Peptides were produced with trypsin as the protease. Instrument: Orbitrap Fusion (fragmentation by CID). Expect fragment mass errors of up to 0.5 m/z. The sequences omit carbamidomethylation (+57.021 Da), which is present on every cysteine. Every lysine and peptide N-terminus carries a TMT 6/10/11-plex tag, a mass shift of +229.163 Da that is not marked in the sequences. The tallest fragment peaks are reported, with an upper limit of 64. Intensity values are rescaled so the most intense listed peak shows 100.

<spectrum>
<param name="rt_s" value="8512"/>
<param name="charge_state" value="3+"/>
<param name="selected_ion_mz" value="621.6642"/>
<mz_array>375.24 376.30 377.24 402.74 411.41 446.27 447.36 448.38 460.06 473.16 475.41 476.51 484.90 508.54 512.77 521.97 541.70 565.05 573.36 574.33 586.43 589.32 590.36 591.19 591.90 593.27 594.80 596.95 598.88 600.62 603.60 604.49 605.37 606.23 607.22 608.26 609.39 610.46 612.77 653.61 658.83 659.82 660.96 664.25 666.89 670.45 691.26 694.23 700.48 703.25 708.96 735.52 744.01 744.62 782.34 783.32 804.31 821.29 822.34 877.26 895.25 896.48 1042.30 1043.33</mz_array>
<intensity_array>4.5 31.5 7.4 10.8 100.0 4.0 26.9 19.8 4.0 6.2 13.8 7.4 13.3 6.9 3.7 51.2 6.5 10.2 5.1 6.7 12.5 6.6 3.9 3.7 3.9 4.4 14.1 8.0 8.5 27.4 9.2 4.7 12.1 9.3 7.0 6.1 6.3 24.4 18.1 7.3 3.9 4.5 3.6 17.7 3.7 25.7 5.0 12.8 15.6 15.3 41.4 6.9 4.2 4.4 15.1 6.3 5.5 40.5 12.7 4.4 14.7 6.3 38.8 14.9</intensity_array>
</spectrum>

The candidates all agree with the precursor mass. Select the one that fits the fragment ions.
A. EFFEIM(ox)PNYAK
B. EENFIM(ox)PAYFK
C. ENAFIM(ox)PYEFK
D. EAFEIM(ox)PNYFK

A; EFFEIM(ox)PNYAK.

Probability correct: 0.99
Peak assignments: 376.30 (y1), 377.24 (y1 isotope), 411.41 (y5^2), 447.36 (y2), 484.90 (y6^2), 521.97 (b6^2), 593.27 (y3-17), 596.95 (y8-18^2), 610.46 (y3), 670.45 (y9-18^2), 708.96 (b9^2), 782.34 (b4), 783.32 (b4 isotope), 821.29 (y5), 822.34 (y5 isotope), 895.25 (b5), 1042.30 (b6), 1043.33 (b6 isotope)